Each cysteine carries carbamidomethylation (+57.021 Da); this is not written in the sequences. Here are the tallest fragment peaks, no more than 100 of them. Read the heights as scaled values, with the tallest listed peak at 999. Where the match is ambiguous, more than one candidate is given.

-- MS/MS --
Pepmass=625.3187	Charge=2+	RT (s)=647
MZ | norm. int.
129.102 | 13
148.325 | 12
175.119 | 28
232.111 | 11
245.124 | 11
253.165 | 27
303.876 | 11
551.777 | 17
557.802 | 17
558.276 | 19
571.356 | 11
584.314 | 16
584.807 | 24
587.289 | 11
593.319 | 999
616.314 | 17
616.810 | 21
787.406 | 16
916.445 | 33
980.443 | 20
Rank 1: IRESLM[Oxidation]NQSR
Confidence: 0.60
Competing matches: n/a
Annotated peaks:
y1	175.119
y8	980.443
y2-NH3	245.124
y5-CH4SO	587.289
y7-CH4SO	787.406
y8-CH4SO	916.445
b2-NH3	253.165
p-CH4SO++	593.319
p-H2O++	616.314
p-NH3++	616.810

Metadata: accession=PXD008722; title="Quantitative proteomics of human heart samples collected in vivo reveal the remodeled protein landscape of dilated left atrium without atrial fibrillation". Source species: Homo sapiens. Sample details: material: right atrium biopsy; clinical group: mitral valve regurgitation; fraction: 12. The peptides result from digestion with trypsin. Mass spectrometer: Q Exactive. Fragmentation method: HCD.